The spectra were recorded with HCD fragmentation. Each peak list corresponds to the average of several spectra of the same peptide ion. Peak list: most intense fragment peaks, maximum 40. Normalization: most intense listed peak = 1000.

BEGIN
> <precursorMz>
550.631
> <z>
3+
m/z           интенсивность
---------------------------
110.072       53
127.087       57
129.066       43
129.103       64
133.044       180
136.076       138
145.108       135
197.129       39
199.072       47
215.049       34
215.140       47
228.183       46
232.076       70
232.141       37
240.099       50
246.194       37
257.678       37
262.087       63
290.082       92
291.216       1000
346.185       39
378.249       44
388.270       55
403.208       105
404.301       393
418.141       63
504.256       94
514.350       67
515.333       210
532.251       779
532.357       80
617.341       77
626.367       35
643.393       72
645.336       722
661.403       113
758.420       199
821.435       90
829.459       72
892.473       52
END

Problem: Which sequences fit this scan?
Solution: (itraq4)-SNGELLAC(cam)EQIK(itraq4) [0.99]

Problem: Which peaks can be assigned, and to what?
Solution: C(cam) immonium = 133.044, cleaved tag = 145.108, int. AC(cam) = 232.076, b1 = 232.141, int. C(cam)E-CO = 262.087, int. C(cam)E = 290.082, y1 = 291.216, b2 = 346.185, b3 = 403.208, y2 = 404.301, int. C(cam)EQ = 418.141, a4 = 504.256, y3-H2O = 514.350, y3-NH3 = 515.333, b4 = 532.251, y3 = 532.357, a5 = 617.341, y4-H2O = 643.393, b5 = 645.336, y4 = 661.403, b6 = 758.420, y5 = 821.435, b7 = 829.459, y6 = 892.473

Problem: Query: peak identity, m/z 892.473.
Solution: m/z 892.473: y6, the last 6 residues (ACEQIK), charge 1+.